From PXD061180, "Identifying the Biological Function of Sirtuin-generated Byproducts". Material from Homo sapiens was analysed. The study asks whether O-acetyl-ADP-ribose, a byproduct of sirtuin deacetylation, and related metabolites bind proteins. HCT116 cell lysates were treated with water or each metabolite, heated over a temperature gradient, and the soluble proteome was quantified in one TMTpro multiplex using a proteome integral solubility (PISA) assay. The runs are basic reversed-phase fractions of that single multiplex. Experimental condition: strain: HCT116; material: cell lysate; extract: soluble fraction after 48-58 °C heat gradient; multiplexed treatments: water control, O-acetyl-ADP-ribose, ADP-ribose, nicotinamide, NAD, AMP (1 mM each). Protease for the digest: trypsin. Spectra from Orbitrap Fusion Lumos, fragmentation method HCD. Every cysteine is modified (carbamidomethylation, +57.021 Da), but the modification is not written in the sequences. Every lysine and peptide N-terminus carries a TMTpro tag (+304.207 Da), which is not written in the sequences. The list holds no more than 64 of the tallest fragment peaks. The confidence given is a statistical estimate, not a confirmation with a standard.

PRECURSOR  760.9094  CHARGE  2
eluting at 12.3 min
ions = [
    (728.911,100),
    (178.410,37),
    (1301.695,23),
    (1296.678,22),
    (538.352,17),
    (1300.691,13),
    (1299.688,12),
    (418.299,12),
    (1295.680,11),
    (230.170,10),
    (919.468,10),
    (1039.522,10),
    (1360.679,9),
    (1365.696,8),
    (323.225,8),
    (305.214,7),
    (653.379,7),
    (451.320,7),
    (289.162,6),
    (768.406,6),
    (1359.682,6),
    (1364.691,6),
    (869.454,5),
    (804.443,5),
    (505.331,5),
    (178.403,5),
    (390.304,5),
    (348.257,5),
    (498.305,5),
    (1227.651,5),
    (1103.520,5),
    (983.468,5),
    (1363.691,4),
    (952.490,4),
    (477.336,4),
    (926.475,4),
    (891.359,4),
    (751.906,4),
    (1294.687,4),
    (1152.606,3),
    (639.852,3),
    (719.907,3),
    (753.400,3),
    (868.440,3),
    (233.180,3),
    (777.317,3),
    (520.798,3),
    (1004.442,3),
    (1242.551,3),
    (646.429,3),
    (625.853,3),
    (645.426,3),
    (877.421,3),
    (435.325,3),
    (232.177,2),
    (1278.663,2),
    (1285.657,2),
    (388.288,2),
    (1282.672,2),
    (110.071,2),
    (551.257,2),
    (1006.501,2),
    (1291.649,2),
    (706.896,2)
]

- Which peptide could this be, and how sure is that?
  LSM[Oxidation]TDDSK [very high, 99%]

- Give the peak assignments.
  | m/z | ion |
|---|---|
| 305.214 | intact tag |
| 390.304 | a1 |
| 418.299 | b1 |
| 451.320 | y1 |
| 477.336 | a2 |
| 505.331 | b2 |
| 538.352 | y2 |
| 653.379 | y3 |
| 728.911 | parent-CH4SO++ |
| 751.906 | parent-H2O++ |
| 768.406 | y4 |
| 804.443 | b5-CH4SO |
| 868.440 | b5 |
| 869.454 | y5 |
| 919.468 | b6-CH4SO |
| 952.490 | y6-CH4SO |
| 983.468 | b6 |
| 1006.501 | b7-CH4SO |
| 1039.522 | y7-CH4SO |
| 1103.520 | y7 |

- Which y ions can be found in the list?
  y1, y2, y3, y4, y5 and y7.

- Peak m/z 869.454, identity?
  The m/z 869.454 peak is y5, meaning the last 5 residues (TDDSK), charge 1+.